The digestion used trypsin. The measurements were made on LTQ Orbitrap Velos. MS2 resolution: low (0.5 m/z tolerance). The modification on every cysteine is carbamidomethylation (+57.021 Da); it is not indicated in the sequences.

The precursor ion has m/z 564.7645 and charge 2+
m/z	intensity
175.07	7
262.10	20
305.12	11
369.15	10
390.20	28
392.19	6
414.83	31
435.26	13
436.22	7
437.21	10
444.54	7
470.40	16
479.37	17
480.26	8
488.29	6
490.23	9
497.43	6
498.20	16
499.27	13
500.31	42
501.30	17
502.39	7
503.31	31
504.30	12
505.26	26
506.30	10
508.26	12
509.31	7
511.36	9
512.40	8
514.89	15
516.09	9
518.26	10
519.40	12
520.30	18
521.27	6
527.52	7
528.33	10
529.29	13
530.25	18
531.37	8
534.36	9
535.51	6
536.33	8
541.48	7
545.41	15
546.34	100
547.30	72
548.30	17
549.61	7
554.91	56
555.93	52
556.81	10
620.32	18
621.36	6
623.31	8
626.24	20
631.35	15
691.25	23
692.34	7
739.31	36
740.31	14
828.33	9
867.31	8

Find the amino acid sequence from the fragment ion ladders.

Precursor: m/z 564.7645; charge: 2+; neutral mass: 1127.514 Da.

The y-ion series, read from the C-terminus, with a start of 19.018 (water plus a proton):
y1 175.07: +156.05 = R
y2 262.10: +87.03 = S
y3 390.20: +128.10 = K/Q
y4 503.31: +113.11 = L/I
y5 631.35: +128.04 = K/Q
Beyond the last y ion, up to the whole peptide (MH+): 497.17 = an unread stretch

b ions read from the N-terminal end; the starting point is a proton (1.007):
b 369.15: +368.14 = an unread stretch
b 498.20: +129.05 = E
b 626.24: +128.04 = K/Q
b 739.31: +113.07 = L/I
b 867.31: +128.00 = K/Q
Between the last b ion and the whole peptide (MH+ - H2O): 243.20 = tentatively D + K/Q, or E + N, or G + W, or R + S, order unknown

These singly charged ions give only part of the sequence: [368.14 Da]E(K/Q)L(K/Q)SR. Read L as L or I.

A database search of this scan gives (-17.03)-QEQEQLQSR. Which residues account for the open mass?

- (-17.03)-QEQ: calculated 368.133, observed 368.14
Total: 1127.521 Da calculated, 1127.514 Da from the precursor.

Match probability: 98%
Fragment ions: 739.31 (b6) | 503.31 (y4) | 390.20 (y3) | 626.24 (b5) | 262.10 (y2) | 498.20 (b4) | 631.35 (y5) | 740.31 (b6 iso1) | 504.30 (y4 iso1) | 369.15 (b3) | 867.31 (b7) | 175.07 (y1)